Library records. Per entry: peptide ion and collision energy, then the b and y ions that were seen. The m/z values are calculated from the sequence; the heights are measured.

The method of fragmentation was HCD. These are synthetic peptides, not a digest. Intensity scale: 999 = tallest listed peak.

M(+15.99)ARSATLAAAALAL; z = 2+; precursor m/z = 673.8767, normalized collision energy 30
132.1019 20 y1
203.1390 50 y2
316.2231 10 y3
374.1945 40 b7^2+
409.7131 370 b8^2+
445.2317 999 b9^2+
480.7502 989 b10^2+
516.2687 310 b11^2+
572.8108 20 b12^2+
747.3818 30 b7
818.4189 60 b8
889.4560 60 b9
960.4931 50 b10
1031.5303 180 b11
1144.6143 20 b12

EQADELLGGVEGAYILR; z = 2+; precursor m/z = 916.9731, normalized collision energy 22
175.1190 75 y1
258.1085 62 b2
288.2030 112 y2
329.1456 37 b3
401.2871 100 y3
444.1725 37 b4
564.3504 125 y4
573.2151 75 b5
635.3875 37 y5
686.2991 225 b6
692.4090 225 y6
788.4225 25 y15^2+
799.3832 312 b7
821.4516 325 y7
856.4047 87 b8
913.4261 50 b9
920.5200 87 y8
977.5414 275 y9
1012.4946 112 b10
1034.5629 999 y10
1141.5371 62 b11
1147.6470 375 y11
1260.7311 125 y12
1269.5957 37 b13
1389.7737 37 y13
1432.6591 25 b14
1504.8005 50 y14
1545.7432 25 b15
1575.8376 50 y15
1658.8271 12 b16

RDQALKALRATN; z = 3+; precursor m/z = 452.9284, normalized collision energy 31
133.0608 115 y1
272.1353 154 b2
387.2350 230 y7^2+
392.2272 230 b7^2+
400.1939 269 b3
443.7771 115 y8^2+
461.2467 154 y4
471.2310 922 b4
543.3250 38 y10^2+
574.3307 384 y5
584.3151 845 b5
612.8622 77 b11^2+
645.3679 999 y6
712.4100 77 b6
773.4628 346 y7

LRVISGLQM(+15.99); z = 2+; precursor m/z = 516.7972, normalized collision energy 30
166.0532 939 y1
270.1924 50 b2
294.1118 250 y2
313.7029 10 b6^2+
369.2609 30 b3
370.2449 50 b7^2+
407.1959 20 y3
464.2173 20 y4
482.3449 260 b4
551.2494 50 y5
569.3770 130 b5
626.3984 370 b6
664.3334 20 y6
739.4825 999 b7
867.5411 819 b8

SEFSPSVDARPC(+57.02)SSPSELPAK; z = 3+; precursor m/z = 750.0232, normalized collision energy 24
217.0819 280 b2
315.2027 50 y3
364.1503 120 b3
428.2867 20 y4
451.1823 120 b4
700.3536 90 y13^2+
757.8670 90 y14^2+
807.4012 40 y15^2+
850.9172 70 y16^2+
899.4436 999 y17^2+
942.9597 410 y18^2+
1016.4938 400 y19^2+

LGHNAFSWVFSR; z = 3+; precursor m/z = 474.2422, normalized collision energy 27
175.1190 70 y1
205.1133 20 y3^2+
254.6475 60 y4^2+
262.1510 130 y2
308.1717 20 b3
347.6872 30 y5^2+
364.1797 20 b7^2+
391.2032 40 y6^2+
409.2194 999 y3
422.2146 30 b4
457.2194 50 b8^2+
493.2518 90 b5
508.2878 749 y4
580.2878 20 b10^2+
640.3202 130 b6
694.3671 200 y5
727.3522 200 b7
781.3992 140 y6
913.4315 150 b8
1012.4999 10 b9

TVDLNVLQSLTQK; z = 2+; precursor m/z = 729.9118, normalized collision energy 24
147.1128 80 y1
201.1234 519 b2
275.1714 90 y2
316.1503 609 b3
376.2191 350 y3
429.2344 160 b4
489.3031 110 y4
515.7982 20 y9^2+
543.2773 160 b5
572.3402 20 y10^2+
576.3351 380 y5
629.8537 60 y11^2+
642.3457 260 b6
679.3879 10 y12^2+
704.3937 430 y6
755.4298 50 b7
817.4778 999 y7
883.4883 40 b8
916.5462 330 y8
970.5204 30 b9
1030.5891 519 y9
1083.6045 20 b10
1143.6732 150 y10
1258.7002 609 y11

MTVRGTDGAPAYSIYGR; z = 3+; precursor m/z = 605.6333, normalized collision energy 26
175.1190 60 y1
232.1404 50 y2
332.1638 60 b3
379.6952 60 y6^2+
395.2037 160 y3
409.6949 50 b8^2+
445.2134 60 b9^2+
463.7402 999 y8^2+
493.7398 150 b10^2+
508.2878 130 y4
529.2584 60 b11^2+
585.2829 30 y11^2+
595.3198 430 y5
742.3680 40 y14^2+
758.3832 599 y6
761.3610 70 b7
791.9023 30 y15^2+
818.3825 150 b8
829.4203 250 y7
842.4261 40 y16^2+
889.4196 989 b9
926.4730 420 y8
1057.5095 150 b11

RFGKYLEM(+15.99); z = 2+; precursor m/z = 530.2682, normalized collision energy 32
166.0532 999 y1
295.0958 220 y2
304.1768 40 b2
326.6819 70 b5^2+
361.1983 70 b3
383.2239 210 b6^2+
408.1799 70 y3
447.7452 280 b7^2+
571.2432 30 y4
652.3566 440 b5
756.3597 20 y6
765.4406 639 b6
894.4832 679 b7
903.4280 20 y7

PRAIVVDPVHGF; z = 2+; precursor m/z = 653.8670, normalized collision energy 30
166.0863 90 y1
223.1077 10 y2
254.1611 50 b2
360.1666 869 y3
376.2267 20 b7^2+
424.7531 60 b8^2+
438.2823 20 b4
459.2350 10 y4
537.3508 30 b5
542.8167 490 b10^2+
556.2878 430 y5
571.3275 290 b11^2+
636.4191 70 b6
671.3148 40 y6
751.4461 999 b7
770.3832 20 y7
869.4516 10 y8
947.5673 929 b9
1053.5728 20 y10

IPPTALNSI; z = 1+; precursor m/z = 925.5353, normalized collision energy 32
211.1441 200 b2
308.1969 20 b3
333.1768 20 y3
409.2445 40 b4
480.2816 490 b5
593.3657 140 b6
707.4086 60 b7
715.3985 110 y7
794.4407 110 b8
812.4512 999 y8

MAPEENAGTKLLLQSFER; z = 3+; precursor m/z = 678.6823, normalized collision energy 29
175.1190 79 y1
203.0849 174 b2
304.1616 16 y2
390.2060 32 y6^2+
451.2299 32 y3
538.2620 143 y4
567.3375 32 y9^2+
646.3721 95 y11^2+
666.3206 222 y5
681.8906 48 y12^2+
738.9121 143 y13^2+
779.4046 222 y6
803.4334 286 y14^2+
867.9547 206 y15^2+
892.4887 159 y7
916.4811 999 y16^2+
951.9996 143 y17^2+
1005.5728 95 y8
1291.7368 32 y11

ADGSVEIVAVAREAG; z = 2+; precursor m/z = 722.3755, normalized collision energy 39
147.0764 30 y2
187.0713 460 b2
244.0928 240 b3
276.1190 30 y3
331.1248 180 b4
430.1932 50 b5
432.2201 180 y4
503.2572 420 y5
559.2358 70 b6
602.3256 340 y6
672.3199 20 b7
673.3628 889 y7
772.4312 999 y8
885.5153 669 y9
1014.5579 779 y10
1113.6262 190 y11
1200.6583 40 y12
1257.6797 50 y13